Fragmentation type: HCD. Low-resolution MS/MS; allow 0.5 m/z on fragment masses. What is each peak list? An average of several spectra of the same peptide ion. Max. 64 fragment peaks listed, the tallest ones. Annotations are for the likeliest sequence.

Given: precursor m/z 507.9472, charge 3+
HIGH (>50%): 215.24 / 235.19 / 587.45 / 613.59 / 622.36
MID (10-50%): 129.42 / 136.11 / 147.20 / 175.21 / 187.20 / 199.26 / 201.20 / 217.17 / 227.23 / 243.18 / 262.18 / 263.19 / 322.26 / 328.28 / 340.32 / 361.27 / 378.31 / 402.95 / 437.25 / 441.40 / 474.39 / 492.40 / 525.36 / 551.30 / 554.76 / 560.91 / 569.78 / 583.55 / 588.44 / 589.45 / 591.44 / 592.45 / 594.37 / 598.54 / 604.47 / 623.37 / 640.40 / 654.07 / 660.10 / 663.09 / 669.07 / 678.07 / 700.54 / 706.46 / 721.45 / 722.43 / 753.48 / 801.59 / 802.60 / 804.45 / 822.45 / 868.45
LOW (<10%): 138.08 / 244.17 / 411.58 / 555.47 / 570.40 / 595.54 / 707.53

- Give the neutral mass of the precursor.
  Evaluating 3 × (m/z − 1.00728) gives 1520.820 Da.

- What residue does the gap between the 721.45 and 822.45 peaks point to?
  The residue matching the gap of 101.00 is threonine (T), residue mass 101.05.

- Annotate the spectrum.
  622.36 b7
587.45 y5
235.19 b2
801.59 y7
262.18 y2
361.27 y3
474.39 y4
700.54 y6
721.45 b8
804.45 b9-18
217.17 b2-18
551.30 b6
147.20 y1
623.37 b7 M+1
402.95 b9-18^2
588.44 y5 M+1
822.45 b9
802.60 y7 M+1
722.43 b8 M+1
437.25 b4
322.26 b3
570.40 y5-17

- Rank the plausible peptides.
    PHSDGGAVTILLVDK, 0.99